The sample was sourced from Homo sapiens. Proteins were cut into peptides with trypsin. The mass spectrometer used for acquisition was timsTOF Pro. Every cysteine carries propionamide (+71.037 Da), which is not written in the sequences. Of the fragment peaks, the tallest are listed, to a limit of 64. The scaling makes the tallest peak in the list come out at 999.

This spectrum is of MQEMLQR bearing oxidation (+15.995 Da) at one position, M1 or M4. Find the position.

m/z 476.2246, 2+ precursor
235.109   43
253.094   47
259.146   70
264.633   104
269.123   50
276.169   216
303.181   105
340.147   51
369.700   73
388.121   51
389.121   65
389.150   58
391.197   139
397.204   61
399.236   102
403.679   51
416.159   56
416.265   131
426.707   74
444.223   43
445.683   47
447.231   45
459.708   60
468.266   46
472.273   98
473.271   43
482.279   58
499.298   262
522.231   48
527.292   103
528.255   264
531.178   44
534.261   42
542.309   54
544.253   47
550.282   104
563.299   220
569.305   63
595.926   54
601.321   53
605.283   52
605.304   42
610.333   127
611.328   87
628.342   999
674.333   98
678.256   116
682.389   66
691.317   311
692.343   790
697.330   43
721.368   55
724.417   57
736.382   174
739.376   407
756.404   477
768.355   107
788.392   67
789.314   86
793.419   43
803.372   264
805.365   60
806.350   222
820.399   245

It is on M4, making the peptide MQEM(+15.99)LQR. A modification at M4 accounts for y4 at 563.299, y5 at 692.343 and y6 at 820.399, whereas one at M1 does not.

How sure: almost certain, 99%
Marked peaks: 303.18 y2, 416.27 y3, 563.30 y4, 692.34 y5, 820.40 y6, 389.15 b3, 399.24 y3-NH3, 499.30 y4-CH4SO, 628.34 y5-CH4SO, 674.33 y5-H2O, 756.40 y6-CH4SO, 803.37 y6-NH3, 444.22 p-CH4SO^2+